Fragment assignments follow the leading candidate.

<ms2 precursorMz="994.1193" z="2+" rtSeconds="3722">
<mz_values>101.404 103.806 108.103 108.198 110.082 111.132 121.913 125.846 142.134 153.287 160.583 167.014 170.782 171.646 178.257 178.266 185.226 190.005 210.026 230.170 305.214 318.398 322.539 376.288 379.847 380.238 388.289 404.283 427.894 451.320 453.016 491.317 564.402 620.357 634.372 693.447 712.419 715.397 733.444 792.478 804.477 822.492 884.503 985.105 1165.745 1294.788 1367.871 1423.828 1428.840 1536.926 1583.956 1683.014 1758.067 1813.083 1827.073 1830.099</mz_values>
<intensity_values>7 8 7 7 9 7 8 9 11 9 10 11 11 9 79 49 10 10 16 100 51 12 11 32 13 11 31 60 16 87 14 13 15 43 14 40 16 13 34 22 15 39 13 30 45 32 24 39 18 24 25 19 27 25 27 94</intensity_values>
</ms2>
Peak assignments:
  451.320 y1 +K[TMTpro]
  564.402 y2 +L
  693.447 y3 +E
  822.492 y4 +E
  1367.871 y6 +LK[TMTpro]
  1583.956 y8 +SE
  792.478 y8++
  404.283 b1 +[TMTpro]-V
  491.317 b2 +S
  620.357 b3 +E
  733.444 b4 +L
  1165.745 b5 +K[TMTpro]
  1294.788 b6 +E
  1423.828 b7 +E
  712.419 b7++
  1536.926 b8 +L
  804.477 y4-H2O
  376.288 a1
  985.105 prec-H2O++
  305.214 cleaved tag
Best hit: [TMTpro]-VSELK[TMTpro]EELK[TMTpro]
Assignment confidence: near certain
PTMs: a TMTpro tag on the N-terminus, a TMTpro tag on K5 and a TMTpro tag on K9; Explained intensity: 48%; Backbone bonds with an ion: 8 of 8; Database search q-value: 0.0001; Protein match: Heterogeneous nuclear ribonucleoprotein U (Hnrnpu, Q8VEK3); Protein positions: 13-21; Precursor neutral mass: 1986.224 Da; Residues whose order the peaks leave open: none

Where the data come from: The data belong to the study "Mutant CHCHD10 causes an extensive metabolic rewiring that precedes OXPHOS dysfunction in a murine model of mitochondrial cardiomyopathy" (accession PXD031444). Biological source: Mus musculus. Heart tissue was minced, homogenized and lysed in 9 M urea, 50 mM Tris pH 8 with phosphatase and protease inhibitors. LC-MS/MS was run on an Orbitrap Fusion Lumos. Experimental condition: material: heart. enzyme=trypsin. Acquired on Orbitrap Fusion Lumos with HCD.